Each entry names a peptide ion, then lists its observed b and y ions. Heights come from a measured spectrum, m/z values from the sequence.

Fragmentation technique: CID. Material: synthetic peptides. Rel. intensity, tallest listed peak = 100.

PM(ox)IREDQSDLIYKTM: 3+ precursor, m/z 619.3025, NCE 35
190.104 (4%) [y3²⁺]
245.095 (4%) [b2]
251.106 (10%) [y2]
257.644 (1%) [b4²⁺]
322.165 (3%) [b5²⁺]
328.178 (3%) [y5²⁺]
358.180 (2%) [b3]
379.201 (22%) [y3]
379.679 (22%) [b6²⁺]
384.720 (2%) [y6²⁺]
442.233 (4%) [y7²⁺]
443.708 (7%) [b7²⁺]
485.749 (2%) [y8²⁺]
487.224 (7%) [b8²⁺]
514.281 (7%) [b4]
542.264 (34%) [y4]
544.737 (100%) [b9²⁺]
601.280 (92%) [b10²⁺]
607.292 (18%) [y10²⁺]
643.323 (6%) [b5]
655.348 (19%) [y5]
657.822 (21%) [b11²⁺]
739.353 (17%) [b12²⁺]
749.864 (6%) [y12²⁺]
758.350 (8%) [b6]
768.432 (13%) [y6]
803.401 (33%) [b13²⁺]
806.406 (12%) [y13²⁺]
853.925 (10%) [b14²⁺]
879.924 (5%) [y14²⁺]
883.459 (6%) [y7]
886.409 (6%) [b7]
970.491 (4%) [y8]
973.441 (4%) [b8]
1088.468 (7%) [b9]
1098.550 (3%) [y9]
1201.552 (5%) [b10]
1213.577 (1%) [y10]
1314.636 (8%) [b11]
1477.699 (2%) [b12]

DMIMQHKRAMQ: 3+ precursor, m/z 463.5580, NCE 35
147.076 (12%) [y1]
247.075 (100%) [b2]
253.131 (1%) [y4²⁺]
278.117 (1%) [y2]
317.179 (6%) [y5²⁺]
349.154 (3%) [y3]
360.159 (23%) [b3]
385.708 (25%) [y6²⁺]
449.737 (34%) [y7²⁺]
491.199 (4%) [b4]
505.255 (7%) [y4]
520.760 (6%) [b8²⁺]
556.279 (4%) [b9²⁺]
619.258 (2%) [b5]
621.799 (88%) [b10²⁺]
633.350 (5%) [y5]
637.320 (19%) [y10²⁺]
756.317 (2%) [b6]
770.409 (5%) [y6]
884.412 (1%) [b7]
898.468 (1%) [y7]
1029.508 (1%) [y8]
1040.513 (1%) [b8]

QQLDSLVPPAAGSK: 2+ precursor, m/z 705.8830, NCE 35
234.145 (1%) [y2]
257.124 (1%) [b2]
291.166 (1%) [y3]
314.177 (1%) [y7²⁺]
362.203 (1%) [y4]
363.711 (1%) [y8²⁺]
370.208 (1%) [b3]
420.253 (1%) [y9²⁺]
433.241 (1%) [y5]
463.769 (1%) [y10²⁺]
485.235 (1%) [b4]
521.282 (1%) [y11²⁺]
530.293 (1%) [y6]
572.267 (1%) [b5]
577.824 (1%) [y12²⁺]
627.346 (100%) [y7]
641.854 (1%) [y13²⁺]
685.352 (4%) [b6]
726.414 (13%) [y8]
784.420 (23%) [b7]
839.499 (4%) [y9]
881.473 (1%) [b8]
926.531 (4%) [y10]
978.525 (1%) [b9]
1041.557 (4%) [y11]
1049.563 (1%) [b10]
1120.600 (1%) [b11]
1154.642 (4%) [y12]
1177.621 (1%) [b12]
1264.653 (1%) [b13]
1282.700 (1%) [y13]

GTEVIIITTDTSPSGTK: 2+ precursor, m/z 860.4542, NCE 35
248.160 (1%) [y2]
288.119 (2%) [b3]
305.182 (2%) [y3]
387.187 (7%) [b4]
392.214 (2%) [y4]
447.214 (1%) [y9²⁺]
489.267 (77%) [y5]
500.271 (19%) [b5]
554.280 (1%) [y11²⁺]
576.299 (54%) [y6]
613.356 (38%) [b6]
677.346 (27%) [y7]
726.440 (58%) [b7]
781.420 (2%) [y15²⁺]
792.373 (59%) [y8]
827.487 (45%) [b8]
831.943 (7%) [y16²⁺]
893.421 (63%) [y9]
928.535 (17%) [b9]
994.469 (100%) [y10]
1043.562 (17%) [b10]
1107.553 (65%) [y11]
1144.610 (48%) [b11]
1220.637 (38%) [y12]
1231.642 (32%) [b12]
1328.694 (1%) [b13]
1333.721 (9%) [y13]
1415.726 (4%) [b14]
1432.789 (2%) [y14]
1472.748 (2%) [b15]
1573.796 (6%) [b16]

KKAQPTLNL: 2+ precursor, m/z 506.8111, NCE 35
246.145 (25%) [y2]
257.197 (8%) [b2]
277.176 (1%) [b5²⁺]
328.234 (7%) [b3]
359.229 (8%) [y3]
384.242 (5%) [b7²⁺]
441.264 (97%) [b8²⁺]
442.764 (13%) [y8²⁺]
456.293 (68%) [b4]
460.277 (2%) [y4]
553.346 (4%) [b5]
557.329 (100%) [y5]
654.393 (14%) [b6]
685.388 (9%) [y6]
756.425 (5%) [y7]
767.477 (62%) [b7]
881.520 (7%) [b8]
884.520 (11%) [y8]

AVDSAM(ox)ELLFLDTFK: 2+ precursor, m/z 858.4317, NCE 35
286.140 (2%) [b3]
294.181 (4%) [y2]
373.172 (2%) [b4]
395.229 (12%) [y3]
442.250 (1%) [y7²⁺]
444.209 (3%) [b5]
510.256 (59%) [y4]
563.313 (4%) [y9²⁺]
591.244 (4%) [b6]
623.340 (45%) [y5]
636.831 (2%) [y10²⁺]
672.349 (2%) [y11²⁺]
715.865 (2%) [y12²⁺]
720.287 (8%) [b7]
770.408 (100%) [y6]
773.379 (31%) [y13²⁺]
822.913 (2%) [y14²⁺]
833.371 (21%) [b8]
883.492 (58%) [y7]
946.455 (33%) [b9]
996.576 (25%) [y8]
1093.523 (23%) [b10]
1125.619 (25%) [y9]
1206.608 (31%) [b11]
1272.654 (28%) [y10]
1321.634 (6%) [b12]
1343.692 (9%) [y11]
1422.682 (3%) [b13]
1430.724 (9%) [y12]
1545.750 (9%) [y13]
1569.750 (2%) [b14]